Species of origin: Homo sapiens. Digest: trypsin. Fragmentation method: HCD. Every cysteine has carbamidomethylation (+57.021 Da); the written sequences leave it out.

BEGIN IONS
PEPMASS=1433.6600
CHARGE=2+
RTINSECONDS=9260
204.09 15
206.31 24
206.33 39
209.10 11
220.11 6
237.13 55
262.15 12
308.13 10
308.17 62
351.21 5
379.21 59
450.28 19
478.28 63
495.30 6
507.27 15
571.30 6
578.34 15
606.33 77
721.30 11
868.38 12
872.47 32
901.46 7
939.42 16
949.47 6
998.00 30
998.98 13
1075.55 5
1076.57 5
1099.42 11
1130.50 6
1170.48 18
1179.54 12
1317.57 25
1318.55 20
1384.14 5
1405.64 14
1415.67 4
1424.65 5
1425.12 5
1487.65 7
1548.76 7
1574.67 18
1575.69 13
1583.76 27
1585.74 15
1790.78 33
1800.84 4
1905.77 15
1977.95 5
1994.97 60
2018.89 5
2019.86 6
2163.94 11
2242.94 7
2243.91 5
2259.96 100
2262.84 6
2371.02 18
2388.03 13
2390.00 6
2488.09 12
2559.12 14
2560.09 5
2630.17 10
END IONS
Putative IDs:
* VHAAVQPGSLDSESGIFACAFDQSESR picked at isotope +1 [90%]
Modified residues: only the fixed ones
Share of listed intensity explained: 59%
Bonds covered: 16 of 26
Species: Homo sapiens
Stretches of unproven order: V1-H2, P7-S9, S12-E13, G15-I16, A18-C19, D22-E25, S26-R27
Peak identities: 262.15 is y2, 721.30 is y6, 868.38 is y7, 939.42 is y8, 1170.48 is y10, 1317.57 is y11, 1487.65 is y13, 1574.67 is y14, 1790.78 is y16, 1905.77 is y17, 2018.89 is y18, 2259.96 is y21, 1130.50 is y21^2, 2388.03 is y22, 237.13 is b2, 308.17 is b3, 379.21 is b4, 478.28 is b5, 606.33 is b6, 1075.55 is b11, 1548.76 is b16, 2242.94 is y21-NH3, 2371.02 is y22-NH3, 351.21 is a4, 450.28 is a5, 578.34 is a6, 1424.65 is precursor-NH3^2, 209.10 is internal HA